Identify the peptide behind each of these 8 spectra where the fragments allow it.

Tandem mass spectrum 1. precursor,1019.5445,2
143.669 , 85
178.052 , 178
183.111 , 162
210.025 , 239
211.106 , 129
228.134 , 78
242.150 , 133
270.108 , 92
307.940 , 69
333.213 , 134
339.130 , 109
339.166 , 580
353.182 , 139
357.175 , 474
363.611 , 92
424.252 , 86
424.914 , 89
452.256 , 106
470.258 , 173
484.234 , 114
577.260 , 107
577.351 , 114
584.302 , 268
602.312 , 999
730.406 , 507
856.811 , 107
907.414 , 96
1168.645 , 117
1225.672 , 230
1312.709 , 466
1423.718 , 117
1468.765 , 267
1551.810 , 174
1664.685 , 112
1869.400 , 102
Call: EVQLQQSGPELVKPGDSVK
Match probability: 90%
Mass error: +0.1 ppm
Cleavages seen: 8 of 18
Fragment matches:
| m/z | ion |
|---|---|
| 211.106 | b2-H2O |
| 228.134 | int. VQ |
| 242.150 | int. QL |
| 270.108 | int. PGD |
| 333.213 | y3 |
| 339.166 | b3-H2O |
| 357.175 | b3 |
| 470.258 | b4 |
| 584.302 | y6-H2O |
| 602.312 | y6 |
| 730.406 | y7 |
| 1168.645 | y11 |
| 1225.672 | y12 |
| 1312.709 | y13 |

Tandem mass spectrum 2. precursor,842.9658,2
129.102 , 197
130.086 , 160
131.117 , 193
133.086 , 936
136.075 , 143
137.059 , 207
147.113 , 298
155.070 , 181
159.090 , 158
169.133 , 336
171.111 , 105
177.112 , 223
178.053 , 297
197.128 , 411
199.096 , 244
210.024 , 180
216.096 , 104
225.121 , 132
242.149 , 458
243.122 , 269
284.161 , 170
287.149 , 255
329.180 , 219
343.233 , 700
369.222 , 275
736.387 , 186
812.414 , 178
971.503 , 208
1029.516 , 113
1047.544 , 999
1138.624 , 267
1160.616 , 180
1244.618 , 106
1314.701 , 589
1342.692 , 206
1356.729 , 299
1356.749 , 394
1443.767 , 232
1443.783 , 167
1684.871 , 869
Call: LQSPVLPVDSANVPVK plus a sodium ion in place of a proton (+21.982 Da), site not determined
Match probability: 40%
Fragment matches:
| m/z | ion |
|---|---|
| 129.102 | y1-H2O |
| 130.086 | y1-NH3 |
| 147.113 | y1 |
| 225.121 | b2-NH3 |
| 242.149 | b2 |
| 284.161 | int. SPV |
| 329.180 | b3 |
| 343.233 | y3 |
| 971.503 | b9 |
| 1047.544 | y10 |
| 1160.616 | y11 |
| 1314.701 | a13 |
| 1342.692 | b13 |
| 1356.749 | y13 |
| 1443.783 | y14 |

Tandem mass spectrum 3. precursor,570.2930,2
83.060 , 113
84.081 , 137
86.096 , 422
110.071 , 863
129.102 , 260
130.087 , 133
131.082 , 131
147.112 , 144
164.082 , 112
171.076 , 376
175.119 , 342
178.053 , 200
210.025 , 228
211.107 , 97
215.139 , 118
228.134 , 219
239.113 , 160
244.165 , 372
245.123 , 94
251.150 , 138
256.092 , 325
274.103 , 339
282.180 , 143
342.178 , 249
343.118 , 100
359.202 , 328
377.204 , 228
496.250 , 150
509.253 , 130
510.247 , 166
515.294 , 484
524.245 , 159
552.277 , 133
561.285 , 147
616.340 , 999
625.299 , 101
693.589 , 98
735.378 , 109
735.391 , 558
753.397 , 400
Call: ASN(deam)LHTGVPSR
Match probability: 95%
Mass error: -1.4 ppm
Cleavages seen: 6 of 10
Fragment matches:
| m/z | ion |
|---|---|
| 86.096 | L/I immonium |
| 110.071 | H immonium |
| 131.082 | a2 |
| 175.119 | y1 |
| 239.113 | int. HT |
| 245.123 | y2-NH3 |
| 251.150 | int. LH |
| 256.092 | b3-H2O |
| 274.103 | b3 |
| 342.178 | y3-NH3 |
| 359.202 | y3 |
| 377.204 | y7^2 |
| 496.250 | a5 |
| 515.294 | y5 |
| 524.245 | b5 |
| 561.285 | precursor-H2O^2 |
| 616.340 | y6 |
| 625.299 | b6 |
| 735.391 | y7-H2O |
| 753.397 | y7 |

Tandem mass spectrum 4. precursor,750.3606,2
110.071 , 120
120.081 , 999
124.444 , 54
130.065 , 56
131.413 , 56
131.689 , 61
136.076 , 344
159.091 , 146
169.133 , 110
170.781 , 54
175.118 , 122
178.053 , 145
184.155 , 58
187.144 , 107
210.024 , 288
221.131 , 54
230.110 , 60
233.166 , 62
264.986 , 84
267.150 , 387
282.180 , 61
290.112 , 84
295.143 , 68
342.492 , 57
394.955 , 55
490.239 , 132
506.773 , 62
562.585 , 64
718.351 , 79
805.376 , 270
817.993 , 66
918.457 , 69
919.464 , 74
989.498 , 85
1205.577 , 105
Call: FFSEAISVEWER
Match probability: 99%
Mass error: -1.7 ppm
Cleavages seen: 7 of 11
Fragment matches:
| m/z | ion |
|---|---|
| 120.081 | F immonium |
| 159.091 | W immonium |
| 175.118 | y1 |
| 267.150 | a2 |
| 295.143 | b2 |
| 490.239 | y3 |
| 718.351 | y5 |
| 805.376 | y6 |
| 918.457 | y7 |
| 919.464 | y7 13C |
| 989.498 | y8 |
| 1205.577 | y10 |

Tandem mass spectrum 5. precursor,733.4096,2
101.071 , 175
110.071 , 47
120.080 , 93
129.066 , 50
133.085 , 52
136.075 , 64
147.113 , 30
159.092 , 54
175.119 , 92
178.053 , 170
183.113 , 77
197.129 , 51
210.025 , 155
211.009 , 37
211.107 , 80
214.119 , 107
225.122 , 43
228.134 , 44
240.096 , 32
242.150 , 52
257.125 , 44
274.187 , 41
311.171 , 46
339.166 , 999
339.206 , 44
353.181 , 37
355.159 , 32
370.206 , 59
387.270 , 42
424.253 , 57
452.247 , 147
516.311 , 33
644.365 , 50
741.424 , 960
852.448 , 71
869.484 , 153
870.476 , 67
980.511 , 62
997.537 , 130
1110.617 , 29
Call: QVQLQQPGAELVR
Match probability: 99%
Mass error: -0.2 ppm
Cleavages seen: 10 of 12
Fragment matches:
| m/z | ion |
|---|---|
| 101.071 | a1 |
| 129.066 | int. GA |
| 175.119 | y1 |
| 211.107 | b2-NH3 |
| 228.134 | b2 |
| 242.150 | int. QL |
| 257.125 | int. QQ |
| 274.187 | y2 |
| 339.166 | b3-NH3 |
| 355.159 | int. PGAE |
| 370.206 | int. QLQ |
| 387.270 | y3 |
| 452.247 | b4-NH3 |
| 516.311 | y4 |
| 644.365 | y6 |
| 741.424 | y7 |
| 852.448 | y8-NH3 |
| 869.484 | y8 |
| 980.511 | y9-NH3 |
| 997.537 | y9 |
| 1110.617 | y10 |

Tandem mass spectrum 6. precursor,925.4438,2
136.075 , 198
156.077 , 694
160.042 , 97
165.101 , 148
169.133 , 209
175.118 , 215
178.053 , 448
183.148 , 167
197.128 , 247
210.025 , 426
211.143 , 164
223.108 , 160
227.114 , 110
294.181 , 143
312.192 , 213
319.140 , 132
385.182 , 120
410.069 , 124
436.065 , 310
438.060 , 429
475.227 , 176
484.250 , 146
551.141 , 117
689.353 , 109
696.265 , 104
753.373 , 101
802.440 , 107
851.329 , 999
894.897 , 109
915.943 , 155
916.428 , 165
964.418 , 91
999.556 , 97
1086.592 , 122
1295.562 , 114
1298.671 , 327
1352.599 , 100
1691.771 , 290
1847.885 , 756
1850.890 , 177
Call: VPLTSGPSFLPSSTC(cam)YH
Match probability: 90%
Mass error: +0.8 ppm
Cleavages seen: 7 of 16
Fragment matches:
| m/z | ion |
|---|---|
| 136.075 | Y immonium |
| 156.077 | y1 |
| 169.133 | a2 |
| 197.128 | b2 |
| 294.181 | int. PLT-H2O |
| 312.192 | int. PLT |
| 319.140 | y2 |
| 696.265 | int. PSSTC(cam)Y |
| 851.329 | y7 |
| 916.428 | precursor-H2O^2 |
| 964.418 | y8 |
| 999.556 | b10 |
| 1295.562 | y11 |
| 1352.599 | y12 |

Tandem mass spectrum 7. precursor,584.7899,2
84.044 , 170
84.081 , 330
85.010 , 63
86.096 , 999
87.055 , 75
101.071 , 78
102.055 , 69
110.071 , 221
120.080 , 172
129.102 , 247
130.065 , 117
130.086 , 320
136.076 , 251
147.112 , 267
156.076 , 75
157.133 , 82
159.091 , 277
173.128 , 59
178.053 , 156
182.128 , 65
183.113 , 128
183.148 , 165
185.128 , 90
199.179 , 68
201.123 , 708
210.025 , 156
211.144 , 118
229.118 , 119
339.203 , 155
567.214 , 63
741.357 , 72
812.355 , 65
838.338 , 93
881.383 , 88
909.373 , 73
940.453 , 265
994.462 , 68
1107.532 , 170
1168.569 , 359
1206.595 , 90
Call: DLSEELEALK, carrying a sodium ion in place of a proton (+21.982 Da) at an undetermined site
Match probability: 40%
Fragment matches:
| m/z | ion |
|---|---|
| 84.044 | E-H2O immonium |
| 84.081 | K-NH3 immonium |
| 86.096 | L/I immonium |
| 102.055 | E immonium |
| 129.102 | y1-H2O |
| 130.086 | y1-NH3 |
| 147.112 | y1 |
| 201.123 | a2 |
| 229.118 | b2 |
| 838.338 | b7 |
| 881.383 | a8 |
| 909.373 | b8 |
| 940.453 | y8 |
| 1168.569 | precursor |

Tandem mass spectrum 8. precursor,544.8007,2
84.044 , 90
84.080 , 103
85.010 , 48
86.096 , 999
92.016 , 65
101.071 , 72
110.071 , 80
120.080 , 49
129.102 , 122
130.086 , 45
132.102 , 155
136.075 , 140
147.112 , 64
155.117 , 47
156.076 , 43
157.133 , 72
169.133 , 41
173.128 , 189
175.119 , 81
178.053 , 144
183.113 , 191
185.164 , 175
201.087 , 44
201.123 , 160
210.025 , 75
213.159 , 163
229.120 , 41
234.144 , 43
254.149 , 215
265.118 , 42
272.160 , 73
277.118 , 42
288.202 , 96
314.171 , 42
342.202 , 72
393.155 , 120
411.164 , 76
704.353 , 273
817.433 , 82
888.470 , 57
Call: LSALGTEELR
Match probability: 99%
Mass error: -0.5 ppm
Cleavages seen: 5 of 9
Fragment matches:
| m/z | ion |
|---|---|
| 84.044 | E-H2O immonium |
| 86.096 | L/I immonium |
| 173.128 | a2 |
| 175.119 | y1 |
| 183.113 | b2-H2O |
| 201.123 | b2 |
| 254.149 | b3-H2O |
| 272.160 | b3 |
| 288.202 | y2 |
| 704.353 | y6 |
| 817.433 | y7 |
| 888.470 | y8 |

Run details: In terms of species, the sample is from Mus musculus. Cleavage enzyme: trypsin. Run on Q Exactive HF. These are deconvoluted peaks, so an ion of higher charge, the precursor included, can appear at its 1+ m/z.